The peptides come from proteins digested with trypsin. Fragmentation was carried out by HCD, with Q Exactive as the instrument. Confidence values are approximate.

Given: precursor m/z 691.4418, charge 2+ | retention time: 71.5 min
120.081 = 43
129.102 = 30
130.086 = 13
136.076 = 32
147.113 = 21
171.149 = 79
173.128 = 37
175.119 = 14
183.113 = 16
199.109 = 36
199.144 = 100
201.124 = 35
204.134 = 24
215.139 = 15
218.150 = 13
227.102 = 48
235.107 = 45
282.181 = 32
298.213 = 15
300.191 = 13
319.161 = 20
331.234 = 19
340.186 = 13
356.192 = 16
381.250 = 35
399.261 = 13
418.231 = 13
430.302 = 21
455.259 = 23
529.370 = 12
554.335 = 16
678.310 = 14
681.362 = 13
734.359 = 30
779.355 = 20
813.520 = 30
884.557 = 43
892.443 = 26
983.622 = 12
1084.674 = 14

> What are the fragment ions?
| m/z | ion |
|---|---|
| 199.14 | b2 |
| 171.15 | a2 |
| 884.56 | y9 |
| 201.12 | y2-NH3 |
| 381.25 | b4-H2O |
| 282.18 | internal VVT-H2O |
| 813.52 | y8 |
| 129.10 | y1-H2O |
| 147.11 | y1 |
| 430.30 | y4 |
| 331.23 | y3 |
| 356.19 | internal VAGQ |
| 298.21 | b3 |
| 1084.67 | y11 |
| 218.15 | y2 |
| 300.19 | internal VVT |
| 399.26 | b4 |
| 130.09 | y1-NH3 |
| 983.62 | y10 |
| 529.37 | y5 |

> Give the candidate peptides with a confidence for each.
VVVTVAGQVVVLAK (confidence 99%)

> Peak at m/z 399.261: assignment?
mz=399.261; ion=b4; description=the first 4 residues (VVVT), charge 1+

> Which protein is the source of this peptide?
Mucin-2 (Fcgbpl1, E9PVG8), residues 2086 to 2099.